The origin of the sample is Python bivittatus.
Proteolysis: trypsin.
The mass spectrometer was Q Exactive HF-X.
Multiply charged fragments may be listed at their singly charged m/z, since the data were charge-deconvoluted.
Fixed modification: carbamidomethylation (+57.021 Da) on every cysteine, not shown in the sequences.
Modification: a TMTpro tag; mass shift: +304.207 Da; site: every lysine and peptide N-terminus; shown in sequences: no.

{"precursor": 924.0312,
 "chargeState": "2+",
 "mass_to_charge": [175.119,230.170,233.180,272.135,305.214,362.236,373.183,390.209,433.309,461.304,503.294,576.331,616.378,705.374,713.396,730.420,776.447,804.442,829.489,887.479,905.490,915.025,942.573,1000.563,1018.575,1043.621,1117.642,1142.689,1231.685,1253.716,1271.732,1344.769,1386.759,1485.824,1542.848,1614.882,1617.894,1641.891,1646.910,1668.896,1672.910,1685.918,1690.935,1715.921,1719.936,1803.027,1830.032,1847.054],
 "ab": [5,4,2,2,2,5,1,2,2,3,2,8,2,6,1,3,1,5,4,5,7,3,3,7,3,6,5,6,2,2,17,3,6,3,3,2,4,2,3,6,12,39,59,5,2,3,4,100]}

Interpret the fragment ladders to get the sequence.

The precursor ion at m/z 924.0312 carries charge 2+, so its neutral mass is 1846.048 Da.

We read the y series from the C-terminus, starting from water plus a proton (19.018):
y1 175.119: +156.101 = R
y3 390.209: +215.090 = possibly N + T, or Q + S
y4 503.294: +113.085 = L/I
y5 616.378: +113.084 = L/I
y6 730.420: +114.042 = N
y7 829.489: +99.069 = V
y8 942.573: +113.084 = L/I
y9 1043.621: +101.048 = T
y10 1142.689: +99.068 = V
y11 1271.732: +129.043 = E
y12 1386.759: +115.027 = D
y13 1485.824: +99.065 = V
Last y ion to MH+: 361.23 = G with the terminal +304.21

b ions: N-terminus first, starting mass one proton (1.007):
b1 362.236: +361.229 = G with the terminal +304.21
b2 461.304: +99.068 = V
b3 576.331: +115.027 = D
b4 705.374: +129.043 = E
b5 804.442: +99.068 = V
b6 905.490: +101.048 = T
b7 1018.575: +113.085 = L/I
b8 1117.642: +99.067 = V
b9 1231.685: +114.043 = N
b10 1344.769: +113.084 = L/I

Together the steps give GVDEVTLVNLL<gap 215.090>R, with each open stretch written as its mass. L is written for L/I.

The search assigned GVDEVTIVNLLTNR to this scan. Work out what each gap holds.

TN weighs 215.091, for the gap of 215.090.
The peptide's calculated mass is 1846.048 Da.

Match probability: 0.99
Annotated peaks: 175.119 -> y1; 272.135 -> y2-NH3; 305.214 -> whole tag; 362.236 -> b1; 373.183 -> y3-NH3; 390.209 -> y3; 433.309 -> a2; 461.304 -> b2; 503.294 -> y4; 576.331 -> b3; 616.378 -> y5; 705.374 -> b4; 713.396 -> y6-NH3; 730.420 -> y6; 776.447 -> a5; 804.442 -> b5; 829.489 -> y7; 887.479 -> b6-H2O; 905.490 -> b6; 915.025 -> prec-H2O²⁺; 942.573 -> y8; 1000.563 -> b7-H2O; 1018.575 -> b7; 1043.621 -> y9; 1117.642 -> b8; 1142.689 -> y10; 1231.685 -> b9; 1253.716 -> y11-H2O; 1271.732 -> y11; 1344.769 -> b10; 1386.759 -> y12; 1485.824 -> y13; 1847.054 -> prec